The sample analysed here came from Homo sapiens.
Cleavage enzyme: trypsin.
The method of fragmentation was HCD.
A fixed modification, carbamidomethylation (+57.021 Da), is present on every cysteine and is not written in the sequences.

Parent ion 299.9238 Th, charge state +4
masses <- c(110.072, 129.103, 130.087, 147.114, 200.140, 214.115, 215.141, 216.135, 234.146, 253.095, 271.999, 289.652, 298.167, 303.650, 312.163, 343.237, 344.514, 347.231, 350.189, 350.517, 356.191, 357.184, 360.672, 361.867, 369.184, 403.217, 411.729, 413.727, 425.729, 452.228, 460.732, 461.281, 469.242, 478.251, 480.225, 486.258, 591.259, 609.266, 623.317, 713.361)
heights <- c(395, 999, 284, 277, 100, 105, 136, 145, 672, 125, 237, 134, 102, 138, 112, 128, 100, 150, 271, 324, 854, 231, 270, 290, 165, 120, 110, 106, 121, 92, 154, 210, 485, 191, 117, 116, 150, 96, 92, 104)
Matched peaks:
147.114 y1
234.146 y2
347.231 y3
713.361 y6
357.184 y6^2
413.727 y7^2
478.251 y8^2
361.867 y9^3
425.729 b7^2
129.103 y1-H2O
130.087 y1-NH3
216.135 y2-H2O
469.242 y8-H2O^2
343.237 a3
253.095 int(DH)
452.228 int(HNIS)
480.225 int(LDHN)
486.258 int(KELD)
110.072 imm H
Peptide call: IKELDHNISK
How sure: 0.99
Lower-ranked matches: none
Modified residues: none; Monoisotopic mass: 1195.6561 Da; Error: +8.3 ppm; Explained intensity: 56%; Protein match: Structural maintenance of chromosomes protein 2 (SMC2, O95347); Location: 910-919